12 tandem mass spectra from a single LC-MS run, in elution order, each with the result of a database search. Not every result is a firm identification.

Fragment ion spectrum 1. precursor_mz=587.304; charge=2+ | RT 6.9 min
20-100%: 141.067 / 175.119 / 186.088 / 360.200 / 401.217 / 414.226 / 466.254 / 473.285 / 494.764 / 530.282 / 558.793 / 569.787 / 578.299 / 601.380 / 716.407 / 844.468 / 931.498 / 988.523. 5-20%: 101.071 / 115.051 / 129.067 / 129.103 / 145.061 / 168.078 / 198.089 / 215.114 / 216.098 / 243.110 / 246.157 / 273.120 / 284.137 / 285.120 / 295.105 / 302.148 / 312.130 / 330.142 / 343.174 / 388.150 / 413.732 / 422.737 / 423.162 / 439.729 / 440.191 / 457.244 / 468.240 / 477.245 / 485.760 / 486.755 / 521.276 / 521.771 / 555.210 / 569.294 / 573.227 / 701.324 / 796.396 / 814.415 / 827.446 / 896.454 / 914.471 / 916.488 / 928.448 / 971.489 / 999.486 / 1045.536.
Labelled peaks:
- y1+ +R, 175.119
- y2+ +A, 246.157
- y3+ +N, 360.200
- y4+ +I, 473.285
- y5+ +K, 601.380
- y6+ +D, 716.407
- y7+ +Q, 844.468
- y7++, 422.737
- y8+ +S, 931.498
- y8++, 466.254
- y9+ +G, 988.523
- y9++, 494.764
- y10++ +A, 530.282
- y11++ +G, 558.793
- b2+ +GG, 115.051
- b3+ +A, 186.088
- b4+ +G, 243.110
- b5+ +S, 330.142
- b7+ +QD, 573.227
- b8+ +K, 701.324
- b9+ +I, 814.415
- b10+ +N, 928.448
- b11+ +A, 999.486
- y3-NH3+, 343.174
- y7-NH3+, 827.446
- y7-H2O++, 413.732
- y7-NH3++, 414.226
- y8-NH3+, 914.471
- y8-H2O++, 457.244
- y9-NH3+, 971.489
- y9-H2O++, 485.760
- y10-H2O++, 521.276
- y10-NH3++, 521.771
- b3-H2O+, 168.078
- b5-H2O+, 312.130
- b6-H2O+, 440.191
- b9-H2O+, 796.396
- a4+, 215.114
- a5+, 302.148
- precursor-H2O++, 578.299
- int(GA), 129.067
- int(GS), 145.061
- int(SQ-H2O), 198.089
- int(SQ), 216.098
- int(GSQ), 273.120
- int(GSQD), 388.150
- imm(Q), 101.071
Best match: GGAGSQDKINAR
Confidence: confident

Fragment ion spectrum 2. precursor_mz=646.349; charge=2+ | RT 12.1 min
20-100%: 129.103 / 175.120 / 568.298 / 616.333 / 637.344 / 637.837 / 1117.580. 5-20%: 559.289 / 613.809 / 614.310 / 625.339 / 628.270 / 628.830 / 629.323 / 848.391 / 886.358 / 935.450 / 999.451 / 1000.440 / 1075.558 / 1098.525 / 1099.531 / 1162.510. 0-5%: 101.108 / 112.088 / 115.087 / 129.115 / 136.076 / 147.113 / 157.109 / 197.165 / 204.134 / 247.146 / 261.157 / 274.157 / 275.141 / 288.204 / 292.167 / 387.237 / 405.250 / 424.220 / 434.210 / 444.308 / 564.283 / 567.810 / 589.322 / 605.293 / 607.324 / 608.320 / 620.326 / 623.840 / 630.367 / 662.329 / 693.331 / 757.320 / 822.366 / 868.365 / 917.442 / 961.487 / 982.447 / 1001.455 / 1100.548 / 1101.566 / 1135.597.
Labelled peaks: -
Best match: unidentified

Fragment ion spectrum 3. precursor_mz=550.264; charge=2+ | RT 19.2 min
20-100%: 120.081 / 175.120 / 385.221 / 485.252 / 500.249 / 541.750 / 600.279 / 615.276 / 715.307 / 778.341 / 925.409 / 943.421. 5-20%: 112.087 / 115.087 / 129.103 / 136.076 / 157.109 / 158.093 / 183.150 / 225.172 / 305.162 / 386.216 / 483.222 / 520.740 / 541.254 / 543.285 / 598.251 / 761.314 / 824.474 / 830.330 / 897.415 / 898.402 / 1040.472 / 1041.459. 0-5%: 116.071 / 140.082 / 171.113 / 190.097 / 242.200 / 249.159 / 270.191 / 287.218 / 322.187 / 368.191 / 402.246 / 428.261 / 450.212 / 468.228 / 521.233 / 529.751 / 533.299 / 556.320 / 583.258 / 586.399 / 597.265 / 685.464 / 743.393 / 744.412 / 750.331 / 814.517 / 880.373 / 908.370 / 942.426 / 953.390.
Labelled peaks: -
Best match: none found

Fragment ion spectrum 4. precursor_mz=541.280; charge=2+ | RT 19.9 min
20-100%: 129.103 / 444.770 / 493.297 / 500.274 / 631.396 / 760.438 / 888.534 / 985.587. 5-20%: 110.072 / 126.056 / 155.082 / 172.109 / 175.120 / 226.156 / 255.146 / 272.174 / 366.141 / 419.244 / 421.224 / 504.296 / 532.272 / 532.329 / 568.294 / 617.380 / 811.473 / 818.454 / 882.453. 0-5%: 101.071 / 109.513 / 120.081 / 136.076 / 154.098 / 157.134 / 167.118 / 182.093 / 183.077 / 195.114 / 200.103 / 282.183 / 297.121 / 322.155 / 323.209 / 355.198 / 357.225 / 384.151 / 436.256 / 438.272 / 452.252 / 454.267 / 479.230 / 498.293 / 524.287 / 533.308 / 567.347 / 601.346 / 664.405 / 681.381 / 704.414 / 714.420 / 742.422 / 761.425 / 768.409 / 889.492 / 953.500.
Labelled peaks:
- y1+ +R, 175.120
- y2+ +M[+15.9949], 322.155
- y3+ +V, 421.224
- y4+ +F, 568.294
- y5+ +L, 681.381
- y6+ +S, 768.409
- y8+ +GG, 882.453
- b2+ +QA, 200.103
- y3-CH4SO+, 357.225
- y4-CH4SO+, 504.296
- y5-CH4SO+, 617.380
- y6-CH4SO+, 704.414
- y8-CH4SO+, 818.454
- y9-CH4SO+, 889.492
- b2-H2O+, 182.093
- b2-NH3+, 183.077
- b4-NH3+, 297.121
- b5-NH3+, 384.151
- a1+, 101.071
- a2+, 172.109
- precursor-H2O++, 532.272
- imm(F), 120.081
Best match: QAGGSLFVM[+15.9949]R
Confidence: confident
From protein: CO-methylating acetyl-CoA synthase corrinoid iron-sulfur protein small subunit /acetyl-CoA decarbonylase/synthase delta subunit (SAMN02745219_00977, A0A1M6DMW6)
Position in protein: 286-295

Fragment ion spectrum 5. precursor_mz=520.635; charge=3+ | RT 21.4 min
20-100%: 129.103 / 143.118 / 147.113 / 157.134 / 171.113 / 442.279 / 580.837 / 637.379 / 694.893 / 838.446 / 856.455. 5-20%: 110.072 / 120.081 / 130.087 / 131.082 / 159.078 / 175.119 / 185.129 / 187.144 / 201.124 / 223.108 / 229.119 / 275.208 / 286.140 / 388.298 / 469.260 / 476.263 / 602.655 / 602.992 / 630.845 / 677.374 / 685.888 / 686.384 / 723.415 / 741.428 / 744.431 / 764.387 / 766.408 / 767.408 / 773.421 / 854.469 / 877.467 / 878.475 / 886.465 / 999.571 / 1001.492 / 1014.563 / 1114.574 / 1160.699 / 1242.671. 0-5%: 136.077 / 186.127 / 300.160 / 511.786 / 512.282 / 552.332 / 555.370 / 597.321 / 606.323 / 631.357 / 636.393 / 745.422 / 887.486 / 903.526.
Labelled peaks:
- y1+ +K, 147.113
- y2+ +K, 275.208
- y3+ +I, 388.298
- y7+, 903.526
- y9++ +SI, 552.332
- y10++ +G, 580.837
- y11++ +L, 637.379
- y12++ +D, 694.893
- y13++ +V, 744.431
- b2+ +AV, 171.113
- b3+ +D, 286.140
- y1-H2O+, 129.103
- y1-NH3+, 130.087
- y12-H2O++, 685.888
- y12-NH3++, 686.384
- a2+, 143.118
- int(SI), 201.124
- int(DL), 229.119
Best match: AVDLGSITREEIKK as its M+1 isotope
Confidence: confident
From protein: DUF4351 domain-containing protein (SAMN02745219_02160, A0A1M6I080)
Position in protein: 132-145

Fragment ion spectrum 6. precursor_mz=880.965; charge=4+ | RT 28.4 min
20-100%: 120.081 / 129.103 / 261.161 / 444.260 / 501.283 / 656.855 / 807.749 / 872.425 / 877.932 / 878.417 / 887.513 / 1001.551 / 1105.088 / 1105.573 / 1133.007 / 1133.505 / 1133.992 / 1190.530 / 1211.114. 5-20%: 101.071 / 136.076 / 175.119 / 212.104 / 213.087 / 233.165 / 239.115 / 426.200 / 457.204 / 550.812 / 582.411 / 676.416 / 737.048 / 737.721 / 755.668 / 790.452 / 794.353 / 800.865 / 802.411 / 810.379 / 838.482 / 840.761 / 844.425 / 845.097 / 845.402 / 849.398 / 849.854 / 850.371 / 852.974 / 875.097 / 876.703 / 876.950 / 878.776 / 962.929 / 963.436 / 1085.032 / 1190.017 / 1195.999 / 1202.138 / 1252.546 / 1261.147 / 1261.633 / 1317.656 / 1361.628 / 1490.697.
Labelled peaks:
- y5+, 676.416
- y6+ +N, 790.452
- y7+ +P, 887.513
- y7++, 444.260
- y8+ +N, 1001.551
- y8++, 501.283
- y9++ +V, 550.812
- y11++ +PD, 656.855
- b5+, 582.411
- b19++, 1105.088
- b19+++, 737.048
- b21++ +PD, 1211.114
- b21+++, 807.749
- b22+++ +V, 840.761
- b23++ +N, 1317.656
- b23+++, 878.776
- y1-H2O+, 129.103
- y15-NH3++, 872.425
- precursor-NH3++++, 876.703
- int(PDVN), 426.200
- imm(Q), 101.071
- imm(F), 120.081
- imm(Y), 136.076
- precursor-NH3++++ 13C, 876.950
Best match: AR[+14.0157]VLKPLDTFEQYKGMTTDPDVNPNYIRPK
Confidence: doubtful
Other possibilities: ARVLK[+14.0157]PLDTFEQYKGMTTDPDVNPNYIRPK, doubtful
The doubt is over which residue is modified.

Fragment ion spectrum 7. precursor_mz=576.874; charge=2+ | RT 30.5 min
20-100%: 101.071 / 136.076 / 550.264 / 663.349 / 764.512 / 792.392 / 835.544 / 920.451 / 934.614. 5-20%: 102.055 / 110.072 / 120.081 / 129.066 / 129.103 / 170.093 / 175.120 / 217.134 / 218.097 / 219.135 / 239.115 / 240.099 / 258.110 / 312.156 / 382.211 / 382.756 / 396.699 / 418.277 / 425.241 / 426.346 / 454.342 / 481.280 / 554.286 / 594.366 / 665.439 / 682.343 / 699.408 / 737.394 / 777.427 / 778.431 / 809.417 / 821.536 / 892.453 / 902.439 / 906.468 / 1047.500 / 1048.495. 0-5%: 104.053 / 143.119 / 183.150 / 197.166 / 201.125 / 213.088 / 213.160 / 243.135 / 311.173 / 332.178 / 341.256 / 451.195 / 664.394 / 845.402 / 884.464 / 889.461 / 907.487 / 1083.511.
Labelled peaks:
- y2+ +LS, 219.135
- y8+, 699.408
- b3+ +KVI, 341.256
- b4+ +I, 454.342
- b7+ +PGG, 665.439
- b8+ +V, 764.512
- b8++, 382.756
- b9+ +A, 835.544
- b9++, 418.277
- b10+ +V, 934.614
- y2-H2O+, 201.125
- a4+, 426.346
- int(PGGV), 311.173
- int(PGGVA), 382.211
- int(PGGVAV), 481.280
Best match: KVIIPGGVAVLS
Confidence: confident

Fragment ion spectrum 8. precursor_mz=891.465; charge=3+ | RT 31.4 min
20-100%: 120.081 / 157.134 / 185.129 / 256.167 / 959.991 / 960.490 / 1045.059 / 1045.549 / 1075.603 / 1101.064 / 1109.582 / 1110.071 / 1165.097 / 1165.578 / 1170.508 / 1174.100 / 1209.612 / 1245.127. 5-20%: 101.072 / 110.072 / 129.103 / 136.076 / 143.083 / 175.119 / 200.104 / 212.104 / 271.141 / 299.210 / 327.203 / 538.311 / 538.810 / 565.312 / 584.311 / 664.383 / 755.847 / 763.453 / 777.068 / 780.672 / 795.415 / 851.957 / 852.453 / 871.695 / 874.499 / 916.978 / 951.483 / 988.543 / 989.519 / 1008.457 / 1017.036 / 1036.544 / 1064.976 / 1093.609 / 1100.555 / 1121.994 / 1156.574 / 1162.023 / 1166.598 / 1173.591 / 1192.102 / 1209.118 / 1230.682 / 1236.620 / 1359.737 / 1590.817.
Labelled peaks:
- y1+ +R, 175.119
- y4+ +NYL, 565.312
- y5+ +V, 664.383
- y6+ +V, 763.453
- y8+ +W[+15.9949]K, 1093.609
- y9+ +H, 1230.682
- y10+ +E, 1359.737
- y12++ +TE, 795.415
- y13++ +L, 851.957
- y15++ +SE, 959.991
- y17++ +GI, 1045.059
- y18++ +E, 1109.582
- y19++ +Q, 1173.591
- y20++ +A, 1209.118
- b2+ +AL, 185.129
- b3+ +A, 256.167
- b4+ +A, 327.203
- b6+ +QE, 584.311
- y8-NH3++, 538.810
- y15-NH3++, 951.483
- y17-NH3++, 1036.544
- y18-H2O++, 1100.555
- y18-NH3++, 1101.064
- y19-NH3++, 1165.097
- b12-H2O+, 1166.598
- b19-H2O++, 1045.549
- a2+, 157.134
- a4+, 299.210
- int(AA), 143.083
- int(AQ), 200.104
- int(AAQ), 271.141
- imm(Q), 101.072
- imm(H), 110.072
- imm(Y), 136.076
- y13++ 13C, 852.453
Best match: ALAAQEGISELTEEHW[+15.9949]KVVNYLR
Confidence: leaning

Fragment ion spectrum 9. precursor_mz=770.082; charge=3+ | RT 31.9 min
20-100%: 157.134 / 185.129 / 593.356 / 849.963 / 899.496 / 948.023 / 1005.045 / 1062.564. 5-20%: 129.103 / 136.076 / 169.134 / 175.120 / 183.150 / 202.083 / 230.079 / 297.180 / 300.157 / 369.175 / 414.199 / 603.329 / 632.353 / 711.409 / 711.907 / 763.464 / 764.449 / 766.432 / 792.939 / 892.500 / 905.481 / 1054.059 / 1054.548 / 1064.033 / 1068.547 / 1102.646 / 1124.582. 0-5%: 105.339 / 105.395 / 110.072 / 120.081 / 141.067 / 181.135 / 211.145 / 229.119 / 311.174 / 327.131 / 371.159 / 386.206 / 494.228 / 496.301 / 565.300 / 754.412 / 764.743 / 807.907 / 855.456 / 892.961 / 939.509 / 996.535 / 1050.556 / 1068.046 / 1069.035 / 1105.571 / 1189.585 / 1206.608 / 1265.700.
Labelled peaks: -
Best match: unassigned

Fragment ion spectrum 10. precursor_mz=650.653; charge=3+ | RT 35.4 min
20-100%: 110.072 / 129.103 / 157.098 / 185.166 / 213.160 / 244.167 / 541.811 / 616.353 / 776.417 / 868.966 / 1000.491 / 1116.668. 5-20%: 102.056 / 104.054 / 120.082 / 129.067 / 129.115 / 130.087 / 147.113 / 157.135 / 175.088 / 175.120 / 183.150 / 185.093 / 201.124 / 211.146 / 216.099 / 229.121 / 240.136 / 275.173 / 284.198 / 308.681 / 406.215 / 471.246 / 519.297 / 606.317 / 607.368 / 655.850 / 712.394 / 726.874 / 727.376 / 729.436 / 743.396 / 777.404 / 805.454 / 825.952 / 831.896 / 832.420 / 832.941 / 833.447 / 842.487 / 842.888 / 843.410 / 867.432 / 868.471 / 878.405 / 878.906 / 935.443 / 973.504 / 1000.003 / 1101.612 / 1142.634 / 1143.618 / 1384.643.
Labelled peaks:
- y1+ +K, 147.113
- y2+ +P, 244.167
- y6+, 743.396
- y8+ +MV, 973.504
- y9+ +K, 1101.612
- y14++, 867.432
- b2+ +TN, 216.099
- y1-H2O+, 129.103
- y1-NH3+, 130.087
- imm(E), 102.056
- imm(M), 104.054
Best match: TNAEETW[+15.9949]KMVEQELPK as its M+1 isotope
Confidence: fairly confident
From protein: 2-oxoglutarate ferredoxin oxidoreductase subunit beta (SAMN02745219_02101, A0A1M6HU90)
Position in protein: 219-234

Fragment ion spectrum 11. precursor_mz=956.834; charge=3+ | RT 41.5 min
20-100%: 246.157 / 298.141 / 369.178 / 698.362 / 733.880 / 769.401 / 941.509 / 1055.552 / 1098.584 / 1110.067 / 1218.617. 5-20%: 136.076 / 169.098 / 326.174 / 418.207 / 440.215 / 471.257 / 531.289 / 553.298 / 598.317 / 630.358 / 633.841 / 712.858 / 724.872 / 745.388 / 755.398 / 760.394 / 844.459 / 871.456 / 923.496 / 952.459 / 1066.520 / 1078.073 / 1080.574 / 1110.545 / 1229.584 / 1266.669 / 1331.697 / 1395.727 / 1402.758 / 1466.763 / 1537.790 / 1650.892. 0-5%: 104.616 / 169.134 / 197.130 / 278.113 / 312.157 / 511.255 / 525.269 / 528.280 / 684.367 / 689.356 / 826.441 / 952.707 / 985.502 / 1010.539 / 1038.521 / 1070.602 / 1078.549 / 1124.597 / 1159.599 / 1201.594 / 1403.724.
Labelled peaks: -
Best match: no peptide assigned

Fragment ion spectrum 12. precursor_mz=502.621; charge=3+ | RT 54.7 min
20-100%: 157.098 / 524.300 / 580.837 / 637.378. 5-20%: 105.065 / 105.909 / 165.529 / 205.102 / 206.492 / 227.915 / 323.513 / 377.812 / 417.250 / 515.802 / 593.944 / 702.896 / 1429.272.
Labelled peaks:
- y3+ +LER, 417.250
- y9++, 524.300
- y10++ +L, 580.837
- y11++ +L, 637.378
- y12++ +M, 702.896
- a2+, 205.102
Best match: TMLLPGLLEVLER and a sodium ion in place of a proton (+21.982 Da), position not fixed by the fragments
Confidence: tentative

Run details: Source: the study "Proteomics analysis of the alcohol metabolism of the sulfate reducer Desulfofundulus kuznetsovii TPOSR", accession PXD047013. The sample was taken from Desulfofundulus sp. TPOSR. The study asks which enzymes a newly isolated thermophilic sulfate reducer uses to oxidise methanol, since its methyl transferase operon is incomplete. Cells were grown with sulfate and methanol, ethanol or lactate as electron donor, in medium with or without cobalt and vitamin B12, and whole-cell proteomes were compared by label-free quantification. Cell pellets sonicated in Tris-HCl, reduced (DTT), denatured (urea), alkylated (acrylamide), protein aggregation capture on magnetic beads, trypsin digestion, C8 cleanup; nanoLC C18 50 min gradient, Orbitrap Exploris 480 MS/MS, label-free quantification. The sample: strain: TPOSR (DSM 110707); genome: GCF_011393055.1; material: cells; treatment: lactate (20 mM) as electron donor; time: mid-exponential phase. Cleavage enzyme: trypsin. For these measurements the instrument was Orbitrap Exploris 480 and fragmentation was done by HCD.